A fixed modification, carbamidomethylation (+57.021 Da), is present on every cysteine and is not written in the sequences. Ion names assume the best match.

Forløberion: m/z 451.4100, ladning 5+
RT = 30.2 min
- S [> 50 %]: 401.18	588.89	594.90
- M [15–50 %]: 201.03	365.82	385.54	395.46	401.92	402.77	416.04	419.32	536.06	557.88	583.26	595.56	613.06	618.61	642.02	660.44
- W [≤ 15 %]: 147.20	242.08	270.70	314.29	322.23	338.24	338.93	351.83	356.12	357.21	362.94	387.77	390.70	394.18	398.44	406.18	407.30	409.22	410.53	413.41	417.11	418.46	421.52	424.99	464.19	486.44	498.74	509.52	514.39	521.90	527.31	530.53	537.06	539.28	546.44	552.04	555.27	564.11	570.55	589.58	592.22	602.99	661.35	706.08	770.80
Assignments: y3+ +PER (401.18), y8++ (486.44), y10++ +PD (592.22), y10+++ (395.46), b6+ (613.06), b10++ (536.06), b12++ +PD (642.02), b13++ +Q (706.08), b16+++ +KDQ (594.90), b3-H2O+ (242.08), y5-NH3+ or y10-H2O++ (583.26)
Match: GSDSEHRETAPDQKDQAPER
Estimated probability: 0.98
Runners-up: none found
Elemental formula: C89H141N31O38 | Calculated mass: 2252.0054 Da | Bond coverage: 6 of 19 | From protein: Microtubule associated protein 1A (MAP1A, A0A3Q1M9Z4) | Position in protein: 1646-1665 | Neutral mass: 2252.014 Da | Order taken from the database: G1-H6, R7-A10, P11-D12, K14-Q16, P18-R20

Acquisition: Taxon: Bos taurus. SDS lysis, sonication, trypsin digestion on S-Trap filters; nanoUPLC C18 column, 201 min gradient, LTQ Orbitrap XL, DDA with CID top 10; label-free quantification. Sample details: material: brain cortex; health: healthy; treatment: aged (16-24 years). The protease used was trypsin. Fragmentation by CID. MS2 resolution: low (0.5 m/z tolerance).